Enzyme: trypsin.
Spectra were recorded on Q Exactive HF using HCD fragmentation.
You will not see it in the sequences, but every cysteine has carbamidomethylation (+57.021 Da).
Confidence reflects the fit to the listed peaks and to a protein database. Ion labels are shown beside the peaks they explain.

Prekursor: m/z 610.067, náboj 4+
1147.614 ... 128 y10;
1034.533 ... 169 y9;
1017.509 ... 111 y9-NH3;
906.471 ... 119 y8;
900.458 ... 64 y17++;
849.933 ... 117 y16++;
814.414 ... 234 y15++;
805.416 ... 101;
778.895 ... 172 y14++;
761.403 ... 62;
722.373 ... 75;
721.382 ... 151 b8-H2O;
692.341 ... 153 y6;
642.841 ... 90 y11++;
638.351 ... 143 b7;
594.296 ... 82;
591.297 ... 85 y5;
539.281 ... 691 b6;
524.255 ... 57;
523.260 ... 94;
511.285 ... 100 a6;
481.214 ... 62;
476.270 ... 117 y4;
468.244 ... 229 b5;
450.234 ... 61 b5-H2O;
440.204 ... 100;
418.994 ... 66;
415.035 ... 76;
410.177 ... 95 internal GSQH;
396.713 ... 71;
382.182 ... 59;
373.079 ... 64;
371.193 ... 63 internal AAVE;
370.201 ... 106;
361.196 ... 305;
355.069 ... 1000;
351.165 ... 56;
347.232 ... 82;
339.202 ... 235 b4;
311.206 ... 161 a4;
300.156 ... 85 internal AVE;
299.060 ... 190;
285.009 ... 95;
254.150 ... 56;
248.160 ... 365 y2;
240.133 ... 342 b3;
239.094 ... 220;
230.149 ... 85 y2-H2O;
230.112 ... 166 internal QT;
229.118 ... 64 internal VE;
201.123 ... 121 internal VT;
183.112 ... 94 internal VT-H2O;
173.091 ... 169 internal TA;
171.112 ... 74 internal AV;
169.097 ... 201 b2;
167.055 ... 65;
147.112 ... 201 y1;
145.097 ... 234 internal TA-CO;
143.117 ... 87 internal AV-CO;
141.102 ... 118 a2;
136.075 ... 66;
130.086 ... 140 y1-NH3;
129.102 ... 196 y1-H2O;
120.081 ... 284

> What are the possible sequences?
PAAVEAVTAAGSQHIQTLTDEVTK
How sure: firm, 99%

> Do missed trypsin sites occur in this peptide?
Count: 0.